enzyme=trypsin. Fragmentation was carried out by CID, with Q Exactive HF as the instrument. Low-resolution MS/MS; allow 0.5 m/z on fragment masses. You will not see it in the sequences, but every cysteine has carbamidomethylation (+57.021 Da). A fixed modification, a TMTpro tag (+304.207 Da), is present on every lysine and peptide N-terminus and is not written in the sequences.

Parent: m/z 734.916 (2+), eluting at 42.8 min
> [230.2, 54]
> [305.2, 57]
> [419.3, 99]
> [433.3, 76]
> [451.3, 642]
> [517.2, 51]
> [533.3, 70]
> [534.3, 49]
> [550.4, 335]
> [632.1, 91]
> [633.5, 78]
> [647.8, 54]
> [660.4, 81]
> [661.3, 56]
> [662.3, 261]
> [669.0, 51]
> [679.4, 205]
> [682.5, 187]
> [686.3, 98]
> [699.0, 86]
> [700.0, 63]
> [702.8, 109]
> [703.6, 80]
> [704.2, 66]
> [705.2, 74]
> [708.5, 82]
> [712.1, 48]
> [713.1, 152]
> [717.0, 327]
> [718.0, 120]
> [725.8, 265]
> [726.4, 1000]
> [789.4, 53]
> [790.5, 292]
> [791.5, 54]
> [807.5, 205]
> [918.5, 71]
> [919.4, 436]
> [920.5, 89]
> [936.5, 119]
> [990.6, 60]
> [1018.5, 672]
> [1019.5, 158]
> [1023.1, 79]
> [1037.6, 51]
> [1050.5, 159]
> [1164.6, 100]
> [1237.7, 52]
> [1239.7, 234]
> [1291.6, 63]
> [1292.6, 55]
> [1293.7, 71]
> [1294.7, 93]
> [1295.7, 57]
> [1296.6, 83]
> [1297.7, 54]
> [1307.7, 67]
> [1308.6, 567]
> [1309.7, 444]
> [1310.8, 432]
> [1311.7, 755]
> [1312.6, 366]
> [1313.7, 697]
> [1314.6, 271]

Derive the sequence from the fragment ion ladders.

The precursor, m/z 734.916 with charge state 2+, has neutral mass 1467.817 Da.

y-ion ladder, read starting at the C-terminus, from H2O plus a proton (19.018):
y1 451.3: +432.3 = K(+304.21)
y2 550.4: +99.1 = V
y3 679.4: +129.0 = E
y4 807.5: +128.1 = Q
y5 936.5: +129.0 = E
y6 1050.5: +114.0 = N
MH+ exceeds the last y ion by 418.3, corresponding to N with the terminal +304.21

b ladder (N-terminus first), start = proton (1.007):
b1 419.3: +418.3 = N with the terminal +304.21
b2 533.3: +114.0 = N
b3 662.3: +129.0 = E
b5 919.4: +257.1 = a gap (could be A + W, or C(+57.02) + P, or E + Q, or R + T, in either order)
b6 1018.5: +99.1 = V
From the final b ion to the full peptide (MH+, water subtracted): 432.3 = K(+304.21)

The peptide in the match is NNEQEVK, at 1467.818 Da by calculation.

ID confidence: 99%
Fragment matches:
mz,ion
451.3,y(1)
550.4,y(2)
679.4,y(3)
807.5,y(4)
936.5,y(5)
1050.5,y(6)
419.3,b(1)
533.3,b(2)
662.3,b(3)
919.4,b(5)
1018.5,b(6)
433.3,y(1)-H2O
789.4,y(4)-H2O
918.5,y(5)-H2O
990.6,a(6)
790.5,b(4) or y(4)-NH3
725.8,parent-H2O^2
920.5,b(5)+i
1019.5,b(6)+i